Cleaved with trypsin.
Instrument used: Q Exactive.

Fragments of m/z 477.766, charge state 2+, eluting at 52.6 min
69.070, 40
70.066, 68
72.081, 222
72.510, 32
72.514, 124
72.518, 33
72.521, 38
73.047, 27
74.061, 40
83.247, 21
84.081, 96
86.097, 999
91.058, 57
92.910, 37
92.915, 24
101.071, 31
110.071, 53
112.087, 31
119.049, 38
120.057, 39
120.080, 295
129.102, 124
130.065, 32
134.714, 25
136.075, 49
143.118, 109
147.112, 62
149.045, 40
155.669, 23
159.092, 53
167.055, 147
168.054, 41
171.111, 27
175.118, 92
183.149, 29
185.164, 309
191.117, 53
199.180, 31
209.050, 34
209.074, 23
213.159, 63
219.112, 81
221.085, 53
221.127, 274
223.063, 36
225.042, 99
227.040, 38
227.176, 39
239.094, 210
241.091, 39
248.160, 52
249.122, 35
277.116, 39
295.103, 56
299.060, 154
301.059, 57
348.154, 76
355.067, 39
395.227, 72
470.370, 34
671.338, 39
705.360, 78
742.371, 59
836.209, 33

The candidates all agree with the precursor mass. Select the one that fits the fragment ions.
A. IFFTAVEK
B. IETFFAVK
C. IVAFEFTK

(C)

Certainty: 0.99
Fragment ions:
- 72.081: imm(V)
- 74.061: imm(T)
- 84.081: imm(K-NH3)
- 86.097: imm(L/I)
- 120.080: imm(F)
- 129.102: y1-H2O
- 143.118: internal-VA-CO
- 147.112: y1
- 171.111: internal-VA
- 185.164: a2
- 191.117: internal-AF-CO
- 213.159: b2
- 219.112: internal-AF
- 221.127: internal-FT-CO
- 248.160: y2
- 249.122: internal-FT
- 277.116: internal-FE
- 348.154: internal-AFE
- 395.227: y3
- 671.338: y5
- 742.371: y6